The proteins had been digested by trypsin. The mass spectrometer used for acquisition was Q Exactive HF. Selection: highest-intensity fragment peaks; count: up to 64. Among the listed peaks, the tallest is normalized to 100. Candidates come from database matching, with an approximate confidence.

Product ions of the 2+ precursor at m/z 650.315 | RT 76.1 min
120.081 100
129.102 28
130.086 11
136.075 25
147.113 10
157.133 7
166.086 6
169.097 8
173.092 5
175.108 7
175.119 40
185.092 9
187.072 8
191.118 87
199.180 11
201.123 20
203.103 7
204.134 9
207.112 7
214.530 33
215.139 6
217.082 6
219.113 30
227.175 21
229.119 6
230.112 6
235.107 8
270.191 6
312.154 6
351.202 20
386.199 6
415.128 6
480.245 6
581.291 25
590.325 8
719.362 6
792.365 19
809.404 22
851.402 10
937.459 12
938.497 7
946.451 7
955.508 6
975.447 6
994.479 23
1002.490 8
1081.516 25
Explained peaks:
120.081	imm. F
129.102	y1-H2O+
130.086	y1-NH3+
147.113	y1+
187.072	internal AD
191.118	a2+
201.123	internal DI-CO
204.134	y2+
207.112	internal FS-CO
215.139	internal IT
219.113	b2+
229.119	internal DI
235.107	internal FS
351.202	y3+
480.245	y4+
581.291	y5+
809.404	y7+
937.459	y9+
994.479	y10+
1081.516	y11+
What it could be:
- AFSGGADITEFGK (prob. 0.99)
Chemical formula: C58H86N14O20
Bonds covered: 9 of 12
Precursor neutral mass: 1298.615 Da
Residues the ladder does not order: A1-F2, G5-A6, D7-I8